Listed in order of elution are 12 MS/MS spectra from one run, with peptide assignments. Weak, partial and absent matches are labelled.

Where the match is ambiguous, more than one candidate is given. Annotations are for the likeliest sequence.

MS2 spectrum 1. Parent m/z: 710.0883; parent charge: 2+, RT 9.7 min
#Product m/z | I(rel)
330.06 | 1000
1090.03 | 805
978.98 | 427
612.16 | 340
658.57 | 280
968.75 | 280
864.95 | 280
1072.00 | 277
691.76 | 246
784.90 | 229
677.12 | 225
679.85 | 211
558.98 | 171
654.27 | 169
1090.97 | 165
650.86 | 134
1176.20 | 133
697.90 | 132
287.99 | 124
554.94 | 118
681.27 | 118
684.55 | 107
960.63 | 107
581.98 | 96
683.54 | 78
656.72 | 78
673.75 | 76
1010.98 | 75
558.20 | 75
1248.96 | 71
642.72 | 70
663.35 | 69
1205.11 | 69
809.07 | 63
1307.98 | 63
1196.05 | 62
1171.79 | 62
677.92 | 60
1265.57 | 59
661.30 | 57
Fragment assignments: none made
Candidate: not identified

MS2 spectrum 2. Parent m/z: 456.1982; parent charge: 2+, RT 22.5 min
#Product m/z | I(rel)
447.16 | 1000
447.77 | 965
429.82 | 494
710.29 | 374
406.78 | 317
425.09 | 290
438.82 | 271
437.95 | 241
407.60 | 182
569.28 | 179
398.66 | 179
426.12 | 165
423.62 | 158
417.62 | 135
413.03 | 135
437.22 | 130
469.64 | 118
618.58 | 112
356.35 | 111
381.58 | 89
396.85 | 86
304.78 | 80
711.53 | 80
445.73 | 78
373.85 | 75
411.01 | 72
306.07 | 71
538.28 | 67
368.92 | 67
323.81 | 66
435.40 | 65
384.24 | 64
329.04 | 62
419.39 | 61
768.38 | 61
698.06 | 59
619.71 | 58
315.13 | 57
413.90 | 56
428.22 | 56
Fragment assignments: none made
Candidate: none found

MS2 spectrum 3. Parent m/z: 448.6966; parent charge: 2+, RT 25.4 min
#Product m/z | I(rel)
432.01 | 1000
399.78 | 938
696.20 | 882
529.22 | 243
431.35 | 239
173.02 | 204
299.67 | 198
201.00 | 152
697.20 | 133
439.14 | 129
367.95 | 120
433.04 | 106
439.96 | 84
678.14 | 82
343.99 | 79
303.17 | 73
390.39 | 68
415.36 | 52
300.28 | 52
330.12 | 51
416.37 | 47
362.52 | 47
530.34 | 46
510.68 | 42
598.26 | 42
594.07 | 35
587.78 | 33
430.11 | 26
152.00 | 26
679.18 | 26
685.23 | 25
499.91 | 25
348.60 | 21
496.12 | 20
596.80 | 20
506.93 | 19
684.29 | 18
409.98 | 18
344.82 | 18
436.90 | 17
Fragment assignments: 303.17 y2, 432.01 y3, 529.22 y4, 696.20 y5, 348.60 y5++, 201.00 b2, 367.95 b3, 594.07 b5, 598.26 y5-H3PO4, 678.14 y5-H2O, 299.67 y5-H3PO4++, 496.12 b5-H3PO4, 173.02 a2, 399.78 precursor-H3PO4++, 433.04 y3 isotope, 530.34 y4 isotope, 697.20 y5 isotope
Candidate: SIS(ph)PEQR
ID confidence: likely, 70%

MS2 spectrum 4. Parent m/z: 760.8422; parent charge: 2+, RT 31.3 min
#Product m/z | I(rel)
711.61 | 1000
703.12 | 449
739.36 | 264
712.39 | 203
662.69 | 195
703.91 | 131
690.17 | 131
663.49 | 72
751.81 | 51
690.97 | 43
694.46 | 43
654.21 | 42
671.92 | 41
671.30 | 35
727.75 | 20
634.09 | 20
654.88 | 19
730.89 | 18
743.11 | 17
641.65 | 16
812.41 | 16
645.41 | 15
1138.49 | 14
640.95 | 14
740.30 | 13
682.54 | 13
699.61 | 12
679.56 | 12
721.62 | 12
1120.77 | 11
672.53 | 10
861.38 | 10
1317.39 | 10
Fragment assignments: none made
Candidate: no confident match

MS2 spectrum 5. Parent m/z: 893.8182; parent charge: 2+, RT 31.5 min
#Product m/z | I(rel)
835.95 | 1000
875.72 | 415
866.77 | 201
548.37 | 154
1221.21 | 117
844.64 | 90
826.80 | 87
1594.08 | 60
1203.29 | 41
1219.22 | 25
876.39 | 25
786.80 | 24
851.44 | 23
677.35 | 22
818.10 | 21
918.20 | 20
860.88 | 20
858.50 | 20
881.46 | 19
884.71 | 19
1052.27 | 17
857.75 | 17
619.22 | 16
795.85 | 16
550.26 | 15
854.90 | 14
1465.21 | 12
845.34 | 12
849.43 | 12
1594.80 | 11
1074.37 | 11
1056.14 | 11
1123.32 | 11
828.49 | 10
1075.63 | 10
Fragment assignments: 548.37 y4, 677.35 y5, 851.44 y7, 918.20 b8-H2O, 1221.21 b11-H2O, 844.64 precursor-H3PO4++
Candidate: ERS(ph)DS(ph)GGSSSEPFER
ID confidence: possible, 45%
Lower-ranked matches: ERS(ph)DSGGS(ph)SSEPFER [unlikely, 25%]; ERS(ph)DSGGSSS(ph)EPFER [unlikely, 15%]; ERSDS(ph)GGS(ph)SSEPFER [unlikely, 5%]
Same sequence; the site is what is uncertain.

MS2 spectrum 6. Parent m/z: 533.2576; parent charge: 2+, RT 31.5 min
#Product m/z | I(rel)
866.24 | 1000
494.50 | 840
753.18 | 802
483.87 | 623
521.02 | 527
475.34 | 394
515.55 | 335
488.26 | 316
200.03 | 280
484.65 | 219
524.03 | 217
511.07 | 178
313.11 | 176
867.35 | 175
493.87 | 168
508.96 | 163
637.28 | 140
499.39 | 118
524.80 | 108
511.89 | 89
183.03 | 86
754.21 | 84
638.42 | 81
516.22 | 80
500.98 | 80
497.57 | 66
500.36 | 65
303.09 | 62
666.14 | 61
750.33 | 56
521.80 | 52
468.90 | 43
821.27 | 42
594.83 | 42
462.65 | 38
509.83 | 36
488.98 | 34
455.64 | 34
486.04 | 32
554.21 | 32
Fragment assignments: 499.39 y4, 666.14 y5, 753.18 y6, 866.24 y7, 200.03 b2, 313.11 b3, 183.03 b2-NH3, 750.33 a7, 483.87 precursor-H3PO4++, 524.03 precursor-H2O++, 754.21 y6 isotope, 867.35 y7 isotope
Candidate: AQISS(ph)PNLR
ID confidence: likely, 75%

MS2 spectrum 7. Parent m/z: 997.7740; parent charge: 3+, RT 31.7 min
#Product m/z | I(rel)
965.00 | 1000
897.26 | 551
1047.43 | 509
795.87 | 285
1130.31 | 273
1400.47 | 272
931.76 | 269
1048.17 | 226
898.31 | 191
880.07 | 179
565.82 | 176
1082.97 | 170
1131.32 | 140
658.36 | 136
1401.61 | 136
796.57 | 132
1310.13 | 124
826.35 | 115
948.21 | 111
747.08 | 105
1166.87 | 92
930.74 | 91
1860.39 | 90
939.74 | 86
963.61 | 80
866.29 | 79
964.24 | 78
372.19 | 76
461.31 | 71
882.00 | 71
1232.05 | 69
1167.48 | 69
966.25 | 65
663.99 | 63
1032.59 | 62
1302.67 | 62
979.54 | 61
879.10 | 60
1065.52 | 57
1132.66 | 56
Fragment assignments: none made
Candidate: unassigned

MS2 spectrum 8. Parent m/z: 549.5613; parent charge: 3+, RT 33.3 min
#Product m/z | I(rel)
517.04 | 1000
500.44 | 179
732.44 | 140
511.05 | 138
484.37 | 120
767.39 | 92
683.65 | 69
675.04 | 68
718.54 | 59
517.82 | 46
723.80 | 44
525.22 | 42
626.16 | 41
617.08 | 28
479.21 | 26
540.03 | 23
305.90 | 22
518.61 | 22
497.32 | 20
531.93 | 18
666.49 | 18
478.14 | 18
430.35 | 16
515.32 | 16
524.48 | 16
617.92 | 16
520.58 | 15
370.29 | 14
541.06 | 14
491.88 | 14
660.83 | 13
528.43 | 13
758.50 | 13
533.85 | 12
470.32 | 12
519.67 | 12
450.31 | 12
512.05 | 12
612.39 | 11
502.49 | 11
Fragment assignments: 305.90 y5++, 723.80 y11++, 767.39 y12++, 675.04 y11-H3PO4++, 718.54 y12-H3PO4++, 517.04 precursor-H3PO4+++
Candidate: ISDS(ph)ES(ph)EELPKPR
ID confidence: probable, 85%
Lower-ranked matches: IS(ph)DSES(ph)EELPKPR [unlikely, 10%]
Same sequence; the site is what is uncertain.

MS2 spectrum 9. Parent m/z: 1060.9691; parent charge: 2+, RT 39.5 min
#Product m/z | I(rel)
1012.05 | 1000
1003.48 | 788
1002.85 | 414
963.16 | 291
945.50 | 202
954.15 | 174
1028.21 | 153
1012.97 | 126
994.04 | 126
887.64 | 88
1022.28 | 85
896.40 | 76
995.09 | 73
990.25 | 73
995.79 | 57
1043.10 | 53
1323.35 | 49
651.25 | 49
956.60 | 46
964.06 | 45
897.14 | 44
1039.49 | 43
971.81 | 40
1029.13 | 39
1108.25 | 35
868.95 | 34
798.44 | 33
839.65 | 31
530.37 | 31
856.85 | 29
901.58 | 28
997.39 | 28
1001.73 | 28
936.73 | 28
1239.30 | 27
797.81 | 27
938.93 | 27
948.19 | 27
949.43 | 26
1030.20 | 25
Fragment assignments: 1323.35 y12, 945.50 y17++, 887.64 y16-H2O++, 896.40 y17-H3PO4++, 1239.30 b12-H3PO4, 938.93 b18-H3PO4++, 1012.05 precursor-H3PO4++
Candidate: AC(cam)PDLQLSATS(ph)ISS(ph)GPTKK
ID confidence: unlikely, 15%
Lower-ranked matches: AC(cam)PDLQLSATSIS(ph)S(ph)GPTKK [unlikely, 15%]; AC(cam)PDLQLSATS(ph)IS(ph)SGPTKK [unlikely, 10%]; AC(cam)PDLQLSAT(ph)SISS(ph)GPTKK [unlikely, 10%]
Same sequence; the site is what is uncertain.

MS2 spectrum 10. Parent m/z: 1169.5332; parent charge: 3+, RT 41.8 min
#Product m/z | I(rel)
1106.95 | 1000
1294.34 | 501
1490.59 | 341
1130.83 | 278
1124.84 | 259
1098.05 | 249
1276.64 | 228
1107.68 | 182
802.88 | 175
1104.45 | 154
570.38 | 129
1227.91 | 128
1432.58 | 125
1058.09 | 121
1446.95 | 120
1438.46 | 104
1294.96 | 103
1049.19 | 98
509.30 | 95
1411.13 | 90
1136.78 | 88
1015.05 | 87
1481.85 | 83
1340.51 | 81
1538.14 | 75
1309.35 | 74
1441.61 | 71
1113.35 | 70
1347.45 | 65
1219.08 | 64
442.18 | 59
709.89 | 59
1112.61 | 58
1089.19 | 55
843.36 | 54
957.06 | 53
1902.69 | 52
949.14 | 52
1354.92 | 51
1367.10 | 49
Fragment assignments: 570.38 y5, 1276.64 y11, 1347.45 y12, 709.89 y13++, 802.88 y15++, 1015.05 y19++, 1106.95 y21++, 1227.91 y23++, 1367.10 y25++, 1446.95 y26++, 1490.59 y27++, 1294.34 b11, 843.36 y16-H2O++, 1058.09 y21-H3PO4++, 1098.05 y21-H2O++, 1219.08 y23-H2O++, 1438.46 y26-H2O++, 1441.61 y27-H3PO4++, 1481.85 y27-H2O++, 1538.14 y28-H2O++, 509.30 b5-H2O
Candidate: LAQTLSC(cam)DYNQPSPEVVSVAASS(ph)PTSS(ph)PPTKK
ID confidence: unlikely, 35%
Lower-ranked matches: LAQTLSC(cam)DYNQPSPEVVSVAAS(ph)SPTSS(ph)PPTKK [unlikely, 5%]; LAQTLSC(cam)DYNQPSPEVVSVAASS(ph)PTS(ph)SPPTKK [unlikely, 5%]; LAQTLSC(cam)DYNQPSPEVVSVAASSPTS(ph)S(ph)PPTKK [unlikely, 5%]
Same sequence; the site is what is uncertain.

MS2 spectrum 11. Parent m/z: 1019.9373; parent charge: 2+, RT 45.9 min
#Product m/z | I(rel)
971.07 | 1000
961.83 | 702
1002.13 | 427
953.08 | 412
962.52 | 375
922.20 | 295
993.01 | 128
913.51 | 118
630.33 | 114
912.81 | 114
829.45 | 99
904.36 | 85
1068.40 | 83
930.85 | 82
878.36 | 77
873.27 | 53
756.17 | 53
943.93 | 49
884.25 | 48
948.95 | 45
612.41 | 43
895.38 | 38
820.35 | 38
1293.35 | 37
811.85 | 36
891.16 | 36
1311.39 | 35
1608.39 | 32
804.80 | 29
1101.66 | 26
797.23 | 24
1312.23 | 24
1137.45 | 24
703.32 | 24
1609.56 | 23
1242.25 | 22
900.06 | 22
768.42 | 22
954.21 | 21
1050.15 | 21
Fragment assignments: 630.33 y6, 797.23 y7, 884.25 y8, 1608.39 y15, 804.80 y15++, 703.32 b6, 1242.25 b11, 829.45 y16-H3PO4++, 1311.39 b12-H3PO4, 1068.40 y10 or b9, 971.07 precursor-H3PO4++, 1312.23 b12-H3PO4 isotope, 1609.56 y15 isotope
Candidate: WPFSGKTS(ph)PSSS(ph)PASLSR
ID confidence: possible, 45%
Lower-ranked matches: WPFSGKTSPS(ph)SS(ph)PASLSR [unlikely, 15%]; WPFSGKT(ph)SPSSS(ph)PASLSR [unlikely, 10%]; WPFSGKTSPSS(ph)S(ph)PASLSR [unlikely, 10%]
Same sequence; the site is what is uncertain.

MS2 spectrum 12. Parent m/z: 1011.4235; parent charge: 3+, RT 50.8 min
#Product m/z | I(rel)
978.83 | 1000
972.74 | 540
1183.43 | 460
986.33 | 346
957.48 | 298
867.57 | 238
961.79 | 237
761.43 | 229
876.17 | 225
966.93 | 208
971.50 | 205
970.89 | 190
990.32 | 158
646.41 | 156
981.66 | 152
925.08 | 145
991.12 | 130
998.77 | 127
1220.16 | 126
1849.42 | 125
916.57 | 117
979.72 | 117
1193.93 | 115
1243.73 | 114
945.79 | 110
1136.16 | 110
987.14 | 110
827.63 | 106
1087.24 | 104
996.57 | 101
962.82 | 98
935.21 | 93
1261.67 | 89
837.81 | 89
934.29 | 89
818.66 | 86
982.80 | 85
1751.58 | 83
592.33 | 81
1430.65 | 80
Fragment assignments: 646.41 y6, 761.43 y7, 971.50 y9, 1183.43 y11, 592.33 y11++, 1243.73 y21++, 1430.65 b11-H3PO4, 1751.58 b14-H3PO4, 916.57 b14-H2O++, 925.08 b15-H3PO4++ or b14++, 1193.93 b19++ or b20-H3PO4++, 978.83 precursor-H3PO4+++
Candidate: RQFDEES(ph)LES(ph)FSSM(ox)PDPIDPTTVTK
ID confidence: unlikely, 30%
Lower-ranked matches: RQFDEES(ph)LESFS(ph)SM(ox)PDPIDPTTVTK [unlikely, 25%]; RQFDEESLES(ph)FS(ph)SM(ox)PDPIDPTTVTK [unlikely, 15%]; RQFDEES(ph)LESFSS(ph)M(ox)PDPIDPTTVTK [unlikely, 10%]
Same sequence; the site is what is uncertain.

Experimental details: Species of origin: Mus musculus. Part of a tissue atlas of mouse protein expression and phosphorylation across nine tissues. These runs hold brain protein expression profiled by GeLC-MS, with 12 gel slices, and testis phosphoproteome profiled by SCX fractionation and IMAC enrichment, with 12 fractions each injected twice. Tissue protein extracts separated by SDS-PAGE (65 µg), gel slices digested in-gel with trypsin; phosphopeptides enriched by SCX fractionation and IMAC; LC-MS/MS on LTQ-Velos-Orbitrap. Proteolysis: trypsin. Note that fragmentation was by CID. MS2 resolution: low (0.5 m/z tolerance).